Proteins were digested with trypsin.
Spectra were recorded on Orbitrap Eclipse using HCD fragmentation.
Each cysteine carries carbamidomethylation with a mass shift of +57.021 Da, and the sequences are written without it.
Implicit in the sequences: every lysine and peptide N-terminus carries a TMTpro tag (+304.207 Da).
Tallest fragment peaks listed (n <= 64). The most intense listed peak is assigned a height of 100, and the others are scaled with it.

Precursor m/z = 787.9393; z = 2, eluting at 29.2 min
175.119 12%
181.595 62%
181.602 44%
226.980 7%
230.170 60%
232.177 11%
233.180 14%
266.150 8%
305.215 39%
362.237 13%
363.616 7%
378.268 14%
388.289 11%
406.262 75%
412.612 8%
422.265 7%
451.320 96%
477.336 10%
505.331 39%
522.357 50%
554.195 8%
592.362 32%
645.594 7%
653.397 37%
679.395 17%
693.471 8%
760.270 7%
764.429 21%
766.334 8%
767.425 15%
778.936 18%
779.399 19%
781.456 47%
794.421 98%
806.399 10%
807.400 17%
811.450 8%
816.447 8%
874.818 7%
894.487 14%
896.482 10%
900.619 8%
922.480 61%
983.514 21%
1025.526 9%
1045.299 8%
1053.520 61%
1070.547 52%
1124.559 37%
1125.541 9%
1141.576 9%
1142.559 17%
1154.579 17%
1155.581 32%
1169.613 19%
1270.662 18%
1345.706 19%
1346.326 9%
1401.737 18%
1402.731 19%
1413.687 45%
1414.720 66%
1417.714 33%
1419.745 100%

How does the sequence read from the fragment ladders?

The precursor, m/z 787.9393 with charge state 2+, has neutral mass 1573.864 Da.

The y ladder begins at 19.018 (water plus a proton) and is read from the C-terminus:
y1 451.320: +432.302 = K(+304.21)
y2 522.357: +71.037 = A
y3 653.397: +131.040 = M
y4 781.456: +128.059 = Q
y5 896.482: +115.026 = D
y6 983.514: +87.032 = S
y7 1070.547: +87.033 = S
y8 1169.613: +99.066 = V
MH+ minus the last y ion: 405.26 = T with the terminal +304.21

Take a proton (1.007) as the start and read the b series from the N-terminus:
b1 406.262: +405.255 = T with the terminal +304.21
b2 505.331: +99.069 = V
b3 592.362: +87.031 = S
b4 679.395: +87.033 = S
b5 794.421: +115.026 = D
b6 922.480: +128.059 = Q
b7 1053.520: +131.040 = M
b8 1124.559: +71.039 = A
MH+ less water exceeds the last b ion by 432.30, corresponding to K(+304.21)

Match: TVSSDQMAK, calculated mass 1573.863 Da.

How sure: 0.99
Matched peaks: 794.421 -> b5+ | 451.320 -> y1+ | 406.262 -> b1+ | 922.480 -> b6+ | 1053.520 -> b7+ | 1070.547 -> y7+ | 522.357 -> y2+ | 781.456 -> y4+ | 505.331 -> b2+ | 305.215 -> intact tag | 653.397 -> y3+ | 1124.559 -> b8+ | 592.362 -> b3+ | 764.429 -> y4-NH3+ | 983.514 -> y6+ | 1169.613 -> y8+ | 778.936 -> prec-H2O++ | 679.395 -> b4+ | 378.268 -> a1+ | 894.487 -> a6+ | 477.336 -> a2+ | 896.482 -> y5+ | 1025.526 -> a7+